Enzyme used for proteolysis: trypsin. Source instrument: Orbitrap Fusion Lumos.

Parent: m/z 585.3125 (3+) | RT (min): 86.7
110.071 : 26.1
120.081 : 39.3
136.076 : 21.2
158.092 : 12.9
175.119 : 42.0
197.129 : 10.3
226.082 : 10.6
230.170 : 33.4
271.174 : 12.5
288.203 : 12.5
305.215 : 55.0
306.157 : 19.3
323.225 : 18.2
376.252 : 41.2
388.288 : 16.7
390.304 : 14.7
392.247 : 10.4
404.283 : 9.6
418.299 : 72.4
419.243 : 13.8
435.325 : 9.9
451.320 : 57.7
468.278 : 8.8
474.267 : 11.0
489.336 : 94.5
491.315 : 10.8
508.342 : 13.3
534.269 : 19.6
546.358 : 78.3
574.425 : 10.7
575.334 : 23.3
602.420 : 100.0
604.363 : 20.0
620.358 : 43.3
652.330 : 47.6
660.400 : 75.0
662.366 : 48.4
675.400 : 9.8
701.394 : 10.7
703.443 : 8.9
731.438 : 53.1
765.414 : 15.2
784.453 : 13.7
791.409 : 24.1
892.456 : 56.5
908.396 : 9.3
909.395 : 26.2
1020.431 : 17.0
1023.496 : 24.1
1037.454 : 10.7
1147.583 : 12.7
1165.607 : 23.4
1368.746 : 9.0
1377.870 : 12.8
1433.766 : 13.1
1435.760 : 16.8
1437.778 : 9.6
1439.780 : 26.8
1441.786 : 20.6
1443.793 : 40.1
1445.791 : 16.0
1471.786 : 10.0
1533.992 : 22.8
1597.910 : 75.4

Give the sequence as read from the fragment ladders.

Precursor record: m/z 585.3125 | charge 3+ | neutral mass 1752.916 Da.

y ions: C-terminus first, starting mass water plus a proton (19.018):
y1 175.119: +156.101 = R
y2 288.203: +113.084 = L/I
y3 419.243: +131.040 = M
y? 575.334: +156.091 = a gap that fits R, or G + V (order open)
y? 662.366: +87.032 = S
y? 791.409: +129.043 = E
y? 892.456: +101.047 = T
y? 1023.496: +131.040 = M
From the end of the y ladder to the whole peptide (MH+): 730.43 = unidentified residues

The b ladder begins at 1.007 (a proton) and is read from the N-terminus:
b1 418.299: +417.292 = L/I with the terminal +304.21
b2 546.358: +128.059 = Q
b3 660.400: +114.042 = N
b4 731.438: +71.038 = A

What the steps support is [TMTpro]-LQNAMTES[156.091]MLR; they leave the rest open. Mass does not tell L from I, so L stands for either.

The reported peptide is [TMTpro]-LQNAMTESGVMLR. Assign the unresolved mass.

156.091: GV, 156.090 by calculation
Its calculated mass is 1752.919 Da, and the precursor gives 1752.916.

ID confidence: almost certain
Explained peaks: 546.358 = b2, 660.400 = b3, 418.299 = b1, 892.456 = y8, 305.215 = tag ion, 731.438 = b4, 662.366 = y6, 175.119 = y1, 791.409 = y7, 1023.496 = y9, 575.334 = y5, 390.304 = a1, 419.243 = y3, 158.092 = y1-NH3, 288.203 = y2, 271.174 = y2-NH3, 703.443 = a4